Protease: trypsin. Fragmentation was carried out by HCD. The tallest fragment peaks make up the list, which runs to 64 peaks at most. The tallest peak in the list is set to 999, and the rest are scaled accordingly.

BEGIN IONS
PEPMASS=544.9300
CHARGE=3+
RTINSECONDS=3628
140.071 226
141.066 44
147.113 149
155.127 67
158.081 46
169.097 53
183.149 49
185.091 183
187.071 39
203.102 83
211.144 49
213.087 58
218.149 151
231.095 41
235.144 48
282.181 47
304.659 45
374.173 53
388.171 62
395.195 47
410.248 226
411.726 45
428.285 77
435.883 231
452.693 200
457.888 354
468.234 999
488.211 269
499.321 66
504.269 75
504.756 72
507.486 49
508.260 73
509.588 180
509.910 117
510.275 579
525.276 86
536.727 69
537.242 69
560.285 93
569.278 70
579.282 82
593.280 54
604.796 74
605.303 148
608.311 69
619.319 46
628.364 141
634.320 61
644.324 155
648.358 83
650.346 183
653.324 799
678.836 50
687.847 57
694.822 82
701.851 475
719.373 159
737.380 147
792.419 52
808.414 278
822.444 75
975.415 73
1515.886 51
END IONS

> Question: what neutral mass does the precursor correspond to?
Neutral mass = 3 × (m/z − 1.00728) = 1631.768 Da.

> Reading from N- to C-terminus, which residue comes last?
That is lysine (K).

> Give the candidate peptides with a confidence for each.
1. ETPPAEGEGHEAPIAK (prob. 90%)

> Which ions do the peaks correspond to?
y1 (147.113), a2 (203.102), b2-H2O (213.087), y2 (218.149), b2 (231.095), API internal (282.181), y8²⁺ (411.726), y4 (428.285), y13³⁺ (435.883), y14³⁺ (468.234), y5 (499.321), y10²⁺ (504.756), y11²⁺ (569.278), y12²⁺ (604.796), y6 (628.364), y13-H2O²⁺ (644.324), y13²⁺ (653.324), y14²⁺ (701.851), y8 (822.444)